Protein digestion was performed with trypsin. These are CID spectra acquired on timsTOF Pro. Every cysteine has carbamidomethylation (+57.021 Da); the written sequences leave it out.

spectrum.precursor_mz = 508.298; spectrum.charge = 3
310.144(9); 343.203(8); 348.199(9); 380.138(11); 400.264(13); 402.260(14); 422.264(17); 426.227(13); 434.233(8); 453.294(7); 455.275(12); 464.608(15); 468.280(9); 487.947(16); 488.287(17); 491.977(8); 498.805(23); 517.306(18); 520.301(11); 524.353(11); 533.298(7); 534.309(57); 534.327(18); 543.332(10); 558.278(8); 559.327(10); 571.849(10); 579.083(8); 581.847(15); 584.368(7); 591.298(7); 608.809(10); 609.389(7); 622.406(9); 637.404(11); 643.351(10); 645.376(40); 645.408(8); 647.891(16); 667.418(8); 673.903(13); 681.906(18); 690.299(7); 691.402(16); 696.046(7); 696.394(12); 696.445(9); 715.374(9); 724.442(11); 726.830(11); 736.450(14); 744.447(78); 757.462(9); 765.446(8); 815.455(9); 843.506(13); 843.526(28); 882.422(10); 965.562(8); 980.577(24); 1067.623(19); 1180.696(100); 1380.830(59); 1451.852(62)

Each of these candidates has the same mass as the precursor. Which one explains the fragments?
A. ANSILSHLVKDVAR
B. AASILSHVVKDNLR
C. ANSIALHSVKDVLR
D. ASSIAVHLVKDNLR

AASILSHVVKDNLR (B).

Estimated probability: 99%
Explained peaks: 343.203: b4; 422.264: y7^2; 534.309: y9^2; 581.847: y10-18^2; 645.376: y5; 681.906: y12-18^2; 744.447: y6; 980.577: y8; 1180.696: y10; 1451.852: y13